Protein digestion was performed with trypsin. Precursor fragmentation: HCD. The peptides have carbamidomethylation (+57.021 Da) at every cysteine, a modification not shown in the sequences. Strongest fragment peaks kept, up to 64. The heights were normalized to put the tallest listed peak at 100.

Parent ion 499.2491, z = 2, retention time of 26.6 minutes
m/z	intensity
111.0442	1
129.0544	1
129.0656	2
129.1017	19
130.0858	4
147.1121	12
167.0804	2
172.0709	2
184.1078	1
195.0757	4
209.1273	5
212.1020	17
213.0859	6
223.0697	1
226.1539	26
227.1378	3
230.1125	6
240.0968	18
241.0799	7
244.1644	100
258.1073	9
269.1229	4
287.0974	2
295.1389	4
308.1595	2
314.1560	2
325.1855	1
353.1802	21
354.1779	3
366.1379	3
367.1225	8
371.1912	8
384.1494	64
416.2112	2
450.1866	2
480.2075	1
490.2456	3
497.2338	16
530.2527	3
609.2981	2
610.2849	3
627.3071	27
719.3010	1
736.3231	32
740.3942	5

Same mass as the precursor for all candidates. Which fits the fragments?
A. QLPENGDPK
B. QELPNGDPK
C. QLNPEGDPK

Best fit: B
Matching b and y ions: 4 for A, 9 for B and 3 for C.

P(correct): 99%
Fragment assignments:
| m/z | ion |
|---|---|
| 147.1121 | y1 |
| 244.1644 | y2 |
| 416.2112 | y4 |
| 530.2527 | y5 |
| 627.3071 | y6 |
| 314.1560 | y6^2 |
| 740.3942 | y7 |
| 258.1073 | b2 |
| 371.1912 | b3 |
| 129.1017 | y1-18 |
| 130.0858 | y1-17 |
| 226.1539 | y2-18 |
| 227.1378 | y2-17 |
| 609.2981 | y6-18 |
| 610.2849 | y6-17 |
| 240.0968 | b2-18 |
| 241.0799 | b2-17 |
| 353.1802 | b3-18 |
| 736.3231 | b7-18 |
| 230.1125 | a2 |
| 490.2456 | precursor-18^2 |
| 172.0709 | internal NG |
| 184.1078 | internal PN-28 |
| 212.1020 | internal PN |
| 213.0859 | internal DP |
| 269.1229 | internal PNG |
| 287.0974 | internal NGD |
| 325.1855 | internal LPN |
| 384.1494 | internal PNGD |